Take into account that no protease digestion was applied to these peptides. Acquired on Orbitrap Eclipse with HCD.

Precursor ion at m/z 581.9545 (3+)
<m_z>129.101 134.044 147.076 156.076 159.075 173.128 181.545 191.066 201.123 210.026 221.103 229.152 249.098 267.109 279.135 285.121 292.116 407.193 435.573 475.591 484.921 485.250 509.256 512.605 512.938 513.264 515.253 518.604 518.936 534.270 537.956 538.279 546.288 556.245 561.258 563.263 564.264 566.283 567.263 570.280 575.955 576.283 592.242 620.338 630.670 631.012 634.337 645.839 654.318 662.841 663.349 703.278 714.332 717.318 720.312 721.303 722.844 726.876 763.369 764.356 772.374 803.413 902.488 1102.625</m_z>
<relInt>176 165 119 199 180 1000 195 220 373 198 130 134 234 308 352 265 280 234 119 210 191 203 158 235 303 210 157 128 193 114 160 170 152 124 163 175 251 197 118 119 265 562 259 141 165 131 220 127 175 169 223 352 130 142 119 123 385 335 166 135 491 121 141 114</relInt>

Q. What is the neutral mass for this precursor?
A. Multiplying (m/z − 1.00728) by 3 gives a neutral mass of 1742.842 Da.

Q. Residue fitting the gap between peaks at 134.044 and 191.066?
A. The observed gap, 57.022, agrees with the residue mass of glycine (G), 57.021.

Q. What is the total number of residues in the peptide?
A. 16 residues long.

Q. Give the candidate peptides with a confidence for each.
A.
1) SIVHERHGTIHGQTGD (0.99)

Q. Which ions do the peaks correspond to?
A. 134.044 y(1); 173.128 a(2); 191.066 y(2); 201.123 b(2); 292.116 y(3); 509.256 b(9)(2+); 515.253 y(14)(3+); 566.283 b(5); 575.955 parent-H2O(3+); 576.283 parent-NH3(3+); 634.337 b(11)(2+); 654.318 y(12)(2+); 662.841 b(12)(2+); 663.349 b(12)(2+) M+1; 714.332 y(13)-NH3(2+); 722.844 y(13)(2+); 726.876 b(13)(2+); 763.369 y(14)-H2O(2+); 772.374 y(14)(2+)